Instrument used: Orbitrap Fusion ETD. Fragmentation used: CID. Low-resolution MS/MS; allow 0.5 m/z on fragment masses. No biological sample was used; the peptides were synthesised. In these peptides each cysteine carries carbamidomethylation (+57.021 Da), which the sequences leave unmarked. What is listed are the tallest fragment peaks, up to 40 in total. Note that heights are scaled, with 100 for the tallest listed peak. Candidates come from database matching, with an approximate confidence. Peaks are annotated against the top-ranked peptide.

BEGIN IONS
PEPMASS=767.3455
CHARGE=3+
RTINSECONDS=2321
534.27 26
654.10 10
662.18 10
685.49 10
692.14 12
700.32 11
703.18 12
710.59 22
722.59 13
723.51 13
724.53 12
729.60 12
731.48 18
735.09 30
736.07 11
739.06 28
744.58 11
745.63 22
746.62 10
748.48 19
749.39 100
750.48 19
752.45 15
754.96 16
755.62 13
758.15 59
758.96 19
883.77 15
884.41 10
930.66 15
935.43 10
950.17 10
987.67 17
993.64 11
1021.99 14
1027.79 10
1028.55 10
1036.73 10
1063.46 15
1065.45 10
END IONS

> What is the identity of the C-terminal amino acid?
Arginine, symbol R.

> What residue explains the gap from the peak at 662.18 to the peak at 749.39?
Difference 87.21, in line with serine (S) (residue mass 87.03).

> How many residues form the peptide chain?
A total of 19 residues.

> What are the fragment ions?
534.27 → y4+
662.18 → y5+
749.39 → y6+
935.43 → y7+
692.14 → y10++
950.17 → y14++
993.64 → y15++
1021.99 → y16++
1065.45 → y17++
1063.46 → b18++
750.48 → y6+ 13C

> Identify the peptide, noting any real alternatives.
GLSGSCEVKTCWWSQPDFR
Assignment confidence: near certain

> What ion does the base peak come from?
Assignment for m/z 749.39: y6+, i.e. the last 6 residues (SQPDFR), charge 1+.

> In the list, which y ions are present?
y4, y5, y6, y7, y10, y14, y15, y16 and y17.